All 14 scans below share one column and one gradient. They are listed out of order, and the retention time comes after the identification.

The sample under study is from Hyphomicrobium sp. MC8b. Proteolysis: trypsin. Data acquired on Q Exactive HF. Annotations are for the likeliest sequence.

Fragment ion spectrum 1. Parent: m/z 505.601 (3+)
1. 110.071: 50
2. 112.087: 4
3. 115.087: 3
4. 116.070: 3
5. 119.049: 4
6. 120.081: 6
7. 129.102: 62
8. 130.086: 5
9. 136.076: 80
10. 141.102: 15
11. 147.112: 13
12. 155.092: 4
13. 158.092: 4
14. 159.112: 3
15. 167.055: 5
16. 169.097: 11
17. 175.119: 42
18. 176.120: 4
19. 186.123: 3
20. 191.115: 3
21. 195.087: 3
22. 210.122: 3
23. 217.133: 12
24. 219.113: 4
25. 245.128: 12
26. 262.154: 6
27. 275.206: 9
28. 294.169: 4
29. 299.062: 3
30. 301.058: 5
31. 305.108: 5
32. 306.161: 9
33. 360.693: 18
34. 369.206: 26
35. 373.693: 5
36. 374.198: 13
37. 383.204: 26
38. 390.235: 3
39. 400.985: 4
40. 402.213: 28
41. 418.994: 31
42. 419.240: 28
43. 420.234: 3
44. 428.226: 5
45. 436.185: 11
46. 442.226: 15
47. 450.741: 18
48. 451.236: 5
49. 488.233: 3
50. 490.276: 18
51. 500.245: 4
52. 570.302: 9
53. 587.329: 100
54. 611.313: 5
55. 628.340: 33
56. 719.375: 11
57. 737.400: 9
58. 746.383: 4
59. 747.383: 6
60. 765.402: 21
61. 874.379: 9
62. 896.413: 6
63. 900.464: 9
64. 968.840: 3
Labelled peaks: y1 +R = 175.119, y3 +PF = 419.240, y3++ = 210.122, y4 +A = 490.276, y5 +P = 587.329, y5++ = 294.169, b5 = 628.340, b6 +H = 765.402, b6++ = 383.204, y1-NH3 = 158.092, y3-NH3 = 402.213, y5-NH3 = 570.302, b5-NH3 = 611.313, b5-NH3++ = 306.161, b6-H2O = 747.383, b6-H2O++ = 374.198, a6 = 737.400, int PA-CO = 141.102, int PA = 169.097, int PF-CO = 217.133, int PF = 245.128, int VRED = 500.245, Imm-H = 110.071, Imm-R-NH3 = 112.087, Imm-F = 120.081, Imm-Y = 136.076
Plausible peptides:
  KVREDHYPAPFR | very strong
Elution time: 18.4 minutes

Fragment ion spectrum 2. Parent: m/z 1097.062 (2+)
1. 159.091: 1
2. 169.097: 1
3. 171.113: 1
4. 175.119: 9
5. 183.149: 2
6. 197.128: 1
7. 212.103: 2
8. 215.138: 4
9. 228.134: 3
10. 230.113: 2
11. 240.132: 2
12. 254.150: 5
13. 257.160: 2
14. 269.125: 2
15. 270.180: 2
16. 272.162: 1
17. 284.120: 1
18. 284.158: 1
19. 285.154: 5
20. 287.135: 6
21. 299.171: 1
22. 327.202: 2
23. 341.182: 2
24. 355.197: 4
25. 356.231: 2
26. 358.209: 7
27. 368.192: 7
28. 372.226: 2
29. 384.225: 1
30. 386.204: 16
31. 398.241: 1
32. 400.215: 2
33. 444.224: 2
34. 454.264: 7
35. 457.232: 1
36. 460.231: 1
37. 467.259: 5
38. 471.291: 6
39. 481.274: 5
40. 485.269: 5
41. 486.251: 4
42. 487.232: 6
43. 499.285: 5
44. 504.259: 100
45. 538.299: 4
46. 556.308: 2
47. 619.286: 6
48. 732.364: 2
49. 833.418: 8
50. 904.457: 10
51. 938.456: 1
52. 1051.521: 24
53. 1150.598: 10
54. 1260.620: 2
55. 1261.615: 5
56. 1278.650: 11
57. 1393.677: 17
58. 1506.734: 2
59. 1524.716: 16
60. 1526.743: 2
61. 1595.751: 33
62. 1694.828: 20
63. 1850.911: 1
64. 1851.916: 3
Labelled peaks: y1 +R = 175.119, y4 +PTM = 504.259, y5 +D = 619.286, y6 +L = 732.364, y7 +T = 833.418, y8 +A = 904.457, y9 +F = 1051.521, y10 +V = 1150.598, y11 +Q = 1278.650, y12 +D = 1393.677, y13 +M = 1524.716, y14 +A = 1595.751, y15 +V = 1694.828, y17 +GV = 1850.911, b2 +IT = 215.138, b3 +G = 272.162, b5 +AG = 400.215, b6 +V = 499.285, y4-H2O = 486.251, y4-NH3 = 487.232, y11-NH3 = 1261.615, b2-H2O = 197.128, b3-H2O = 254.150, b6-H2O = 481.274, a5 = 372.226, a6 = 471.291, int VA = 171.113, int TGA-H2O = 212.103, int QV = 228.134, int TGA = 230.113, int VVA = 270.180, int GAGV = 285.154, int TGAG = 287.135, int AGVV = 327.202
Plausible peptides:
  ITGAGVVAMDQVFATLDPTMR | very strong
Elution time: 86.6 minutes

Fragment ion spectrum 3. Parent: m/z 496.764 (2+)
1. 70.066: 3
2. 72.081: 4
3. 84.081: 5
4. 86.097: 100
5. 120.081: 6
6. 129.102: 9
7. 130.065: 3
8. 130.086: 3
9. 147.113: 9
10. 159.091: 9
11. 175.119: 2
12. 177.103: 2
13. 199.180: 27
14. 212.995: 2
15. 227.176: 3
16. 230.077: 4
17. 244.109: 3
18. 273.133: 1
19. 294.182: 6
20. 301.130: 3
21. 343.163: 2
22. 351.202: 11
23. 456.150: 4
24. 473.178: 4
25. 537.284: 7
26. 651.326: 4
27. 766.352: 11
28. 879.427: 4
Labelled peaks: y1 +K = 147.113, y2 +F = 294.182, y3 +G = 351.202, y4 +W = 537.284, y5 +N = 651.326, y6 +D = 766.352, y7 +L = 879.427, b2 +LL = 227.176, y1-H2O = 129.102, y1-NH3 = 130.086, a2 = 199.180, int DN = 230.077, int WG = 244.109, int NW-CO = 273.133, int NW = 301.130, int LDN = 343.163, int DNWG = 473.178, Imm-K-NH3 = 84.081, Imm-L/I = 86.097, Imm-F = 120.081, Imm-W = 159.091
Plausible peptides:
  LLDNWGFK | very strong
Elution time: 68.1 minutes

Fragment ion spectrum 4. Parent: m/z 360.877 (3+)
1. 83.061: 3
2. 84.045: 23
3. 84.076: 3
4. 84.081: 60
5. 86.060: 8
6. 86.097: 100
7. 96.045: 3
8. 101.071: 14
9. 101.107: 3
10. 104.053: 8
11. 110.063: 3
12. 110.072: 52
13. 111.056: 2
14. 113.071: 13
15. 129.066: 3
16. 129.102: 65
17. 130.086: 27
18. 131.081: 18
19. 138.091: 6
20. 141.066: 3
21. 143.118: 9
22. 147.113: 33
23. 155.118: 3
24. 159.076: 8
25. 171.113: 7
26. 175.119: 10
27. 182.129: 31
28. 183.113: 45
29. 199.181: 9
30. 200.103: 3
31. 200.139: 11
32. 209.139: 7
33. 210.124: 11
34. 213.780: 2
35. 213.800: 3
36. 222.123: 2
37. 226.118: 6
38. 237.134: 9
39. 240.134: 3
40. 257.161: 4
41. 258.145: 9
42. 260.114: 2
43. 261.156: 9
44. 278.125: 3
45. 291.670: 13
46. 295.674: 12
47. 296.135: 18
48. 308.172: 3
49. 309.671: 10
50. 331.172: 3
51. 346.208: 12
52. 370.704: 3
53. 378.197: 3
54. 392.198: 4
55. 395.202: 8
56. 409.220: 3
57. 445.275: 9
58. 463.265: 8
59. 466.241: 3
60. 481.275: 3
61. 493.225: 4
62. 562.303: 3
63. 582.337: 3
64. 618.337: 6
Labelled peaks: y1 +K = 147.113, y2++ +Q = 138.091, y3 +A = 346.208, y4 +V = 445.275, y5 +H = 582.337, y5++ = 291.670, y7++ +GT = 370.704, y1-H2O = 129.102, y1-NH3 = 130.086, y2-H2O = 257.161, y2-NH3 = 258.145, b2-H2O = 210.124, b5-H2O = 481.275, b6-H2O = 618.337, b6-H2O++ = 309.671, a1 = 101.071, a2 = 200.139, int GT-CO = 131.081, int GT-H2O = 141.066, int LG-CO = 143.118, int GT = 159.076, int LG = 171.113, int AQ = 200.103, int HV-CO = 209.139, int HV = 237.134, int GTH-H2O = 278.125, int GTH = 296.135, int HVA = 308.172, int GTHV = 395.202, int LGTH = 409.220, Imm-Q-NH3 = 84.045, Imm-K-NH3 = 84.081, Imm-L/I = 86.097, Imm-K = 101.107, Imm-H = 110.072
Plausible peptides:
  QVLGTHVAQK | very strong
Elution time: 12.7 minutes

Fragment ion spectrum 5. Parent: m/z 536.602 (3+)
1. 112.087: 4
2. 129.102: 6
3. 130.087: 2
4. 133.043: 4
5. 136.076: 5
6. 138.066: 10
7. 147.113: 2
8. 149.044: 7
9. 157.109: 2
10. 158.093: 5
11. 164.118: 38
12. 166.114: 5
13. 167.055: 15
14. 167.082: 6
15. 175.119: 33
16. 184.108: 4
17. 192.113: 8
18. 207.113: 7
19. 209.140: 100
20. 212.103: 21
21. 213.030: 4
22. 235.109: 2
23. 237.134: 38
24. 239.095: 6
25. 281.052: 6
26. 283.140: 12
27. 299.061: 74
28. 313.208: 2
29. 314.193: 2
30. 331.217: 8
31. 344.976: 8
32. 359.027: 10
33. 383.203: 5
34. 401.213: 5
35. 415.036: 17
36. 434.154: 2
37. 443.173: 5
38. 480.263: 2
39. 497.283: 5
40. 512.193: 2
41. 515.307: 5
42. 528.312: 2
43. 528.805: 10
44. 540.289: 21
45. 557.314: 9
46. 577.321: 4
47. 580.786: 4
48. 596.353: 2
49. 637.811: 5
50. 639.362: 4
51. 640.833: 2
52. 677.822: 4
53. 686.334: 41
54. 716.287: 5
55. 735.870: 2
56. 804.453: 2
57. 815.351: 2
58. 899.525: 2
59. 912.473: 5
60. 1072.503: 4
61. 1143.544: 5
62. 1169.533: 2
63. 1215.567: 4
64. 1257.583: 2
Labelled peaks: y1 +R = 175.119, y2 +R = 331.217, y2++ = 166.114, y4 +PE = 557.314, y9++ = 580.786, y10++ +N = 637.811, y11++ +P = 686.334, y12++ +V = 735.870, b2 +HV = 237.134, y1-H2O = 157.109, y1-NH3 = 158.093, y2-H2O = 313.208, y2-NH3 = 314.193, y4-NH3 = 540.289, y5-NH3 = 639.362, y7-NH3 = 912.473, y8-NH3 = 1072.503, y9-NH3 = 1143.544, y10-NH3 = 1257.583, y11-NH3++ = 677.822, a2 = 209.140, int PN-CO = 184.108, int PN = 212.103, int PNA = 283.140, int PER = 383.203, int C[+57.0215]C[+57.0215]L = 434.154, int PNAC[+57.0215] = 443.173, int PNAC[+57.0215]C[+57.0215]L = 716.287, Imm-R-NH3 = 112.087, Imm-C(cam) = 133.043
Plausible peptides:
  HVPNAC[+57.0215]C[+57.0215]LVPERR | very strong
Elution time: 25.6 minutes

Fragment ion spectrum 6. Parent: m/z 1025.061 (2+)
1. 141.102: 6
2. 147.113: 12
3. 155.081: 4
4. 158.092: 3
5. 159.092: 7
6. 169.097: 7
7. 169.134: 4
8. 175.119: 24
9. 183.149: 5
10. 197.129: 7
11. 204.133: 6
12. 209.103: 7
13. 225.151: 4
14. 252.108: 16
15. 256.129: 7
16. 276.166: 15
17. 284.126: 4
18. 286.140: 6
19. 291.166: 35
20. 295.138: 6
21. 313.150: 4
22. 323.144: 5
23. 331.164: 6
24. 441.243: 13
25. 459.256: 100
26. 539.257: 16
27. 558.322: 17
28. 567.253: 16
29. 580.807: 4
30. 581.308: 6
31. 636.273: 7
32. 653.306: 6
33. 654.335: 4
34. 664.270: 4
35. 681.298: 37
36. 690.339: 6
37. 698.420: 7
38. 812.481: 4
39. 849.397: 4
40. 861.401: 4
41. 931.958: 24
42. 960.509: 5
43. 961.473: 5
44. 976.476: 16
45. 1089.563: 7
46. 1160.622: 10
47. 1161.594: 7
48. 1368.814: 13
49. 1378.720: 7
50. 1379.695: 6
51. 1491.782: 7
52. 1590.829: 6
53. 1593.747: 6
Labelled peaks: y1 +K = 147.113, y2 +G = 204.133, y3 +S = 291.166, y5 +PA = 459.256, y6 +V = 558.322, y14 = 1368.814, b6 = 567.253, b7 +N = 681.298, b10 +PVV = 976.476, b11 +L = 1089.563, b12 +A = 1160.622, b12++ = 580.807, b13++ +F = 654.335, b14 +A = 1378.720, b15 +I = 1491.782, y5-H2O = 441.243, b7-NH3 = 664.270, a6 = 539.257, int PA-CO = 141.102, int PA = 169.097, int PV-CO = 169.134, int PV = 197.129, int AH = 209.103, int HN = 252.108, int PAS = 256.129, int DVA = 286.140, int PASG = 313.150, int AHN = 323.144, b12++ 13C = 581.308
Plausible peptides:
  GSDVAHNPVVLAFAIVPASGK | very strong
Elution time: 79.5 minutes

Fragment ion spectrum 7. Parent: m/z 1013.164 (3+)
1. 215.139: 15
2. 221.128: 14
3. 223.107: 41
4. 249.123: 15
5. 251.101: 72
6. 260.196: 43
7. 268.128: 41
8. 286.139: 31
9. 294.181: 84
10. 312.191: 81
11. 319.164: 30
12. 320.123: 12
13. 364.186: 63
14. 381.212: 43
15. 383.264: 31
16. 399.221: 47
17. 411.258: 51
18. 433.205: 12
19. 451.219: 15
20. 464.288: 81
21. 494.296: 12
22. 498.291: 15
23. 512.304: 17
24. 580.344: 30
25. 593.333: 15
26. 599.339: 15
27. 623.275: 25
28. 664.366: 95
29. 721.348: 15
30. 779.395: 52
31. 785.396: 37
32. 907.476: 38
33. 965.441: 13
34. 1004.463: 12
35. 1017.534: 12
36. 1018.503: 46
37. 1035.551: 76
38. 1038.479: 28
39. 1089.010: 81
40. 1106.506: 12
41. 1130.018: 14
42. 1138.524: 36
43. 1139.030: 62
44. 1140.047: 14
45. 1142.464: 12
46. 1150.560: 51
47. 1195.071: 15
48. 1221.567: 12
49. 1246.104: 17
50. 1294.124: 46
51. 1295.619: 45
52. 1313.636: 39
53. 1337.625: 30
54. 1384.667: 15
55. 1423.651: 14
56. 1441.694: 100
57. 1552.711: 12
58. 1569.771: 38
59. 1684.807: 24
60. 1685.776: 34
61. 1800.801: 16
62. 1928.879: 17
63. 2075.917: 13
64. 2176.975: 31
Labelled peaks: y2 +IK = 260.196, y4 +GF = 464.288, y5 +E = 593.333, y6 +A = 664.366, y7 +D = 779.395, y8 +K = 907.476, y9 +Q = 1035.551, y10 +D = 1150.560, y11 +Y = 1313.636, y12 +A = 1384.667, y13 +G = 1441.694, y13++ = 721.348, y14 +K = 1569.771, y14++ = 785.396, y15 +D = 1684.807, y17 +ED = 1928.879, y18 +F = 2075.917, y18++ = 1038.479, y19 +T = 2176.975, y19++ = 1089.010, y20++ +V = 1138.524, y21++ +L = 1195.071, y23++ +PT = 1294.124, y24++ +S = 1337.625, b3 +SLY = 364.186, b4 +S = 451.219, y9-H2O = 1017.534, y9-NH3 = 1018.503, y11-H2O = 1295.619, y20-NH3++ = 1130.018, b4-H2O = 433.205, int TL = 215.139, int TF-CO = 221.128, int YS-CO = 223.107, int TF = 249.123, int YS = 251.101, int SPT-H2O = 268.128, int SPT = 286.139, int PTL-H2O = 294.181, int PTL = 312.191, int SPTL = 399.221, int PTLV = 411.258, int PTLVT = 512.304, y20++ 13C = 1139.030
Plausible peptides:
  SLYSPTLVTFEDDKGAYDQKDAEGFIK | very strong
Elution time: 71.1 minutes

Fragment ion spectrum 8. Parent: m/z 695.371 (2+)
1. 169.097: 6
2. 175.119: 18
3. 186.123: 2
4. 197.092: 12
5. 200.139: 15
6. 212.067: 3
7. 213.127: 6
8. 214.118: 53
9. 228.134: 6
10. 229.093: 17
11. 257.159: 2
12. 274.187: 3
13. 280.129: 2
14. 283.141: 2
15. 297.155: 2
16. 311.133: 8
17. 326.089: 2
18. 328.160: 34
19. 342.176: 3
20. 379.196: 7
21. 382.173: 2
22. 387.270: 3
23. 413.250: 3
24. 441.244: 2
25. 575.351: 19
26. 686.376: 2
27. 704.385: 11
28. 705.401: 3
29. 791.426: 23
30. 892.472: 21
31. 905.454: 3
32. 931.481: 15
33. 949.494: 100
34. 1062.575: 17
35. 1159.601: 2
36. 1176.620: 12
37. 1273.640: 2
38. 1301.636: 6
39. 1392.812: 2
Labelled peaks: y1 +R = 175.119, y2 +V = 274.187, y3 +I = 387.270, y5 +ST = 575.351, y6 +E = 704.385, y7 +S = 791.426, y8 +T = 892.472, y9 +G = 949.494, y10 +L = 1062.575, y11 +N = 1176.620, b2 +VN = 214.118, b3 +N = 328.160, b4 +L = 441.244, y2-NH3 = 257.159, y9-H2O = 931.481, y11-NH3 = 1159.601, y12-NH3 = 1273.640, b2-NH3 = 197.092, b3-NH3 = 311.133, a2 = 186.123, a4 = 413.250, int NL-CO = 200.139, int NL = 228.134, int NN = 229.093, int NNL = 342.176
Plausible peptides:
  VNNLGTSESTIVR | very strong
Elution time: 35.8 minutes

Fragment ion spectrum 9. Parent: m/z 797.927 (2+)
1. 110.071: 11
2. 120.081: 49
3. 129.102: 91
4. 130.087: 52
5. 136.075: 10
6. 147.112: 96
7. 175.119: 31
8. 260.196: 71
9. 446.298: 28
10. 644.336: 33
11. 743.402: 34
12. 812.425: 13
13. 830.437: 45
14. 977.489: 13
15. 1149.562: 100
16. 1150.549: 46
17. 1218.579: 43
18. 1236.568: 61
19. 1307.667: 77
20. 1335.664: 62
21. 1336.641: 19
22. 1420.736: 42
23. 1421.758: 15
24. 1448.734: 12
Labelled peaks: y1 +K = 147.112, y2 +L = 260.196, y4 +SV = 446.298, b6 = 644.336, b7 +V = 743.402, b8 +S = 830.437, b9 +F = 977.489, b11 +GD = 1149.562, b12 +S = 1236.568, b13 +V = 1335.664, b14 +L = 1448.734, y1-H2O = 129.102, y1-NH3 = 130.087, y14-H2O = 1420.736, b8-H2O = 812.425, b12-H2O = 1218.579, Imm-F = 120.081
Plausible peptides:
  RSIGTEVSFGDSVLK | very strong
Elution time: 49.2 minutes

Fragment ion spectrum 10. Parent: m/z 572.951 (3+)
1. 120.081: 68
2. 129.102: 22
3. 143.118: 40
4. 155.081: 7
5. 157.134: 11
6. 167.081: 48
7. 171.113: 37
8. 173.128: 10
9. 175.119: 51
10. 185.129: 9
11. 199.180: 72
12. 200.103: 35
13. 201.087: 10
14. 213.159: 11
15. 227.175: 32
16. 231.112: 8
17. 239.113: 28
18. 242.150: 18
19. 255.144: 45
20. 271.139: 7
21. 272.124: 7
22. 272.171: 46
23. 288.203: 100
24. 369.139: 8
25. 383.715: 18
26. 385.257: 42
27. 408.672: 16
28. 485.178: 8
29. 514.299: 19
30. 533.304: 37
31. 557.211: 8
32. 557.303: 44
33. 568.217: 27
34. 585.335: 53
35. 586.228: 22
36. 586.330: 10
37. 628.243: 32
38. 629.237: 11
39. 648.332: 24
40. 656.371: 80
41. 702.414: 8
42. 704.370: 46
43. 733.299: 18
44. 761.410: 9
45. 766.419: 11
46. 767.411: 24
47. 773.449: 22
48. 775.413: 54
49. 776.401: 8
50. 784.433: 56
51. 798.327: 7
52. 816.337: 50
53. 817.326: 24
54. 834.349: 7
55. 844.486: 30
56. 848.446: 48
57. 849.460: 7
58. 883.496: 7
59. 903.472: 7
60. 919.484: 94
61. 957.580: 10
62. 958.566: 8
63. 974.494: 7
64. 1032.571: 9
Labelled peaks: y1 +R = 175.119, y2 +P = 272.171, y3 +L = 385.257, y4 +E = 514.299, y5 +A = 585.335, y6 +A = 656.371, y7 +Q = 784.433, y8 +V = 883.496, b2 +HT = 239.113, b4 +DM = 485.178, b5 +T = 586.228, b6 +F = 733.299, b7 +T = 834.349, y2-NH3 = 255.144, y7-H2O = 766.419, y7-NH3 = 767.411, y7-H2O++ = 383.715, y10-H2O++ = 557.303, b5-H2O = 568.217, b7-H2O = 816.337, b7-H2O++ = 408.672, int QA = 200.103, int AE = 201.087, int QAA = 271.139, int AAE = 272.124, Imm-F = 120.081
Plausible peptides:
  HTDMTFTVQAAELPR | very strong
Elution time: 56.6 minutes

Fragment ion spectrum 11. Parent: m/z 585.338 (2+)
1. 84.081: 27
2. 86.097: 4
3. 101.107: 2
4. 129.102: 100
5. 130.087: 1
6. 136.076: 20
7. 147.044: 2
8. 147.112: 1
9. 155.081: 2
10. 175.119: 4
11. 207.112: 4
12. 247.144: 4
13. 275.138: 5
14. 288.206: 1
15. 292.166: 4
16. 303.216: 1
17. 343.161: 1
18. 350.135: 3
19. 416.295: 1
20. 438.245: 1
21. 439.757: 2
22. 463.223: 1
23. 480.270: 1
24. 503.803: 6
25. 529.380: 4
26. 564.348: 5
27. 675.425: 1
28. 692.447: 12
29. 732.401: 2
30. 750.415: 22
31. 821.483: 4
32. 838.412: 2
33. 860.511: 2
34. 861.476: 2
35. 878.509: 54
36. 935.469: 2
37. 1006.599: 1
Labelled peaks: y1 +K = 147.112, y2 +R = 303.216, y3 +L = 416.295, y4 +I = 529.380, y5 +Y = 692.447, y6 +E = 821.483, y7 +G = 878.509, y7++ = 439.757, y8 +K = 1006.599, y8++ = 503.803, b2 +YK = 292.166, y1-H2O = 129.102, y1-NH3 = 130.087, y5-NH3 = 675.425, y7-H2O = 860.511, y7-NH3 = 861.476, b2-NH3 = 275.138, int GEY = 350.135, Imm-K-NH3 = 84.081, Imm-L/I = 86.097, Imm-K = 101.107, Imm-Y = 136.076
Plausible peptides:
  YKGEYILRK | very strong
Elution time: 16.9 minutes

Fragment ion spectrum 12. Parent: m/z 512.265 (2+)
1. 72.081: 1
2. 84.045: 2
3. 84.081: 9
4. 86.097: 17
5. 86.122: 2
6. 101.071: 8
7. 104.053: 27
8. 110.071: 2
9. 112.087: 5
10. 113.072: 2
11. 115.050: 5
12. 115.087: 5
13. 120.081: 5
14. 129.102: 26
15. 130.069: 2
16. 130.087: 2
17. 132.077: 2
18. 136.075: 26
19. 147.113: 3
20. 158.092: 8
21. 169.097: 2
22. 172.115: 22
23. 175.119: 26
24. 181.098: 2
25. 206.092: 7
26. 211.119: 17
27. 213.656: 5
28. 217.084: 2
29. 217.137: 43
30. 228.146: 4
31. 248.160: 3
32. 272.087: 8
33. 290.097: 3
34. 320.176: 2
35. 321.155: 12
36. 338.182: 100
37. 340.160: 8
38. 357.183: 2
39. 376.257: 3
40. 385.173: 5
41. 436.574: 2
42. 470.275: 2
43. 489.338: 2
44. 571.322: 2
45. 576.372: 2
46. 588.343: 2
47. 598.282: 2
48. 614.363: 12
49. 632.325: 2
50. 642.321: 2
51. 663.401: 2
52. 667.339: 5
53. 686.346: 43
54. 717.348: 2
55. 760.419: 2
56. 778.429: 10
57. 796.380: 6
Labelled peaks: y1 +R = 175.119, y2 +Y = 338.182, y5 +LTD = 667.339, y6 +E = 796.380, b2 +AR = 228.146, b3 +E = 357.183, b4 +L = 470.275, b5 +T = 571.322, b6 +D = 686.346, y1-NH3 = 158.092, y2-NH3 = 321.155, b2-NH3 = 211.119, b3-NH3 = 340.160, Imm-E-H2O = 84.045, Imm-L/I = 86.097, Imm-R-NH3 = 112.087, Imm-Y = 136.075
Plausible peptides:
  ARELTDYR | very strong
Probable co-eluting peptide: MIDSSLKTK/2 at m/z 511.78, with y1 = 147.113, y2 = 248.160, y3 = 376.257, y4 = 489.338, y5 = 576.372, y6 = 663.401, y7 = 778.429
Elution time: 16.7 minutes

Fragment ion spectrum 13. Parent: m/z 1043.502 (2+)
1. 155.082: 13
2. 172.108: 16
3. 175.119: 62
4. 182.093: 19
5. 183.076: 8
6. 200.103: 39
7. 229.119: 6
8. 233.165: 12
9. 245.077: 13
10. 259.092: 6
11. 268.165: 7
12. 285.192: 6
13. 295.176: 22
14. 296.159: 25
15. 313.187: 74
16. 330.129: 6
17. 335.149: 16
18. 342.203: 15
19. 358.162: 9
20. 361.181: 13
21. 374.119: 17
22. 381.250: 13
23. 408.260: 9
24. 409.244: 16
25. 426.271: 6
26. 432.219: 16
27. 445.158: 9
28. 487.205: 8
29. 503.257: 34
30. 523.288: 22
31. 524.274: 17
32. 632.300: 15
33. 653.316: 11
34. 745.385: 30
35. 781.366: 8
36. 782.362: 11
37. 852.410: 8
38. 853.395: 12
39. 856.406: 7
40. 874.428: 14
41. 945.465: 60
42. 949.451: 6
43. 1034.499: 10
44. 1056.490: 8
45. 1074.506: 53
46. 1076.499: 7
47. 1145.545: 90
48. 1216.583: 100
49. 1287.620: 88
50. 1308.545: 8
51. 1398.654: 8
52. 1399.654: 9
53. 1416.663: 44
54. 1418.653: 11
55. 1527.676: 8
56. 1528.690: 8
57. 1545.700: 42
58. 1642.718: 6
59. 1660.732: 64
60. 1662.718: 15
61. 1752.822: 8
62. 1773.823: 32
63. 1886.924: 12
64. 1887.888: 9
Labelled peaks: y1 +R = 175.119, y3 +AD = 361.181, y4 +A = 432.219, y5 +A = 503.257, y6 +E = 632.300, y7 +L = 745.385, y8 +E = 874.428, y9 +A = 945.465, y10 +E = 1074.506, y11 +A = 1145.545, y12 +A = 1216.583, y13 +A = 1287.620, y14 +E = 1416.663, y15 +E = 1545.700, y16 +D = 1660.732, y17 +L = 1773.823, b2 +QA = 200.103, b3 +L = 313.187, b4 +L = 426.271, y10-H2O = 1056.490, y14-H2O = 1398.654, y15-NH3 = 1528.690, y16-H2O = 1642.718, b2-H2O = 182.093, b2-NH3 = 183.076, b3-H2O = 295.176, b3-NH3 = 296.159, b4-H2O = 408.260, b4-NH3 = 409.244, b5-H2O = 523.288, b5-NH3 = 524.274, b6-NH3 = 653.316, b7-H2O = 781.366, b7-NH3 = 782.362, b8-H2O = 852.410, b8-NH3 = 853.395, a2 = 172.108, a3 = 285.192, parent-H2O++ = 1034.499, int LD = 229.119, int DE = 245.077, int EE = 259.092, int EEA = 330.129, int LLD = 342.203, int LDE = 358.162, int DEE = 374.119, int DEEA = 445.158, int LDEE = 487.205, y14-H2O 13C = 1399.654
Plausible peptides:
  QALLDEEAAAEAELEAAADR | very strong
Elution time: 80.9 minutes

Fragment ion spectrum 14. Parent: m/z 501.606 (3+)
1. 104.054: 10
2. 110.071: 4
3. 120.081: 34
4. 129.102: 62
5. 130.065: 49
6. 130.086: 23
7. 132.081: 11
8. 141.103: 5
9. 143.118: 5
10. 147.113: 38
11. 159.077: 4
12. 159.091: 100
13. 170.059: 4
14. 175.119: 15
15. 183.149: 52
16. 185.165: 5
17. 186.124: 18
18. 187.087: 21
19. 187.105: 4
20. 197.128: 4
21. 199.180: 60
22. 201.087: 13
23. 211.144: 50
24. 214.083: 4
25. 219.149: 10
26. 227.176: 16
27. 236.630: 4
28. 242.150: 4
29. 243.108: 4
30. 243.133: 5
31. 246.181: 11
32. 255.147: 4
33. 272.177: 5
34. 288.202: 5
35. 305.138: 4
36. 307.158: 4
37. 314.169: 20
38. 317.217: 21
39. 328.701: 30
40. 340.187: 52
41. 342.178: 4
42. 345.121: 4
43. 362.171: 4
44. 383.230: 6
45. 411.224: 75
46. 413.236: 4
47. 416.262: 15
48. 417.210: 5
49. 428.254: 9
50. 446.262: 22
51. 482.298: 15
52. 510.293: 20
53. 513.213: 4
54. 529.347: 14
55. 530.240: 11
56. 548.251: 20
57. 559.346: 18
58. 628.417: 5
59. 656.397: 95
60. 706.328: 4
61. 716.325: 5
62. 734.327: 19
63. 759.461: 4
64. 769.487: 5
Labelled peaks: y1 +K = 147.113, y2 +V = 246.181, y3 +A = 317.217, y4 +E = 446.262, y5 +L = 559.346, y6 +P = 656.397, y6++ = 328.701, y7 +L = 769.487, b2 +GK = 186.124, b5 +GSS = 417.210, b6 +M = 548.251, b7 +W = 734.327, y1-H2O = 129.102, y1-NH3 = 130.086, y4-H2O = 428.254, b6-H2O = 530.240, b7-H2O = 716.325, int LEA = 314.169, int PLE = 340.187, int PLEA = 411.224, int LEAV = 413.236, int PLEAV = 510.293, Imm-M = 104.054, Imm-W = 159.091
Plausible peptides:
  GKGSSMWLPLEAVK | very strong
Probable co-eluting peptide: VNQLTDAEVLQIR/3 at m/z 500.28, with y1 = 175.119, y2 = 288.202, b3 = 342.178, y3 = 416.262, y4 = 529.347, y5 = 628.417
Elution time: 63.5 minutes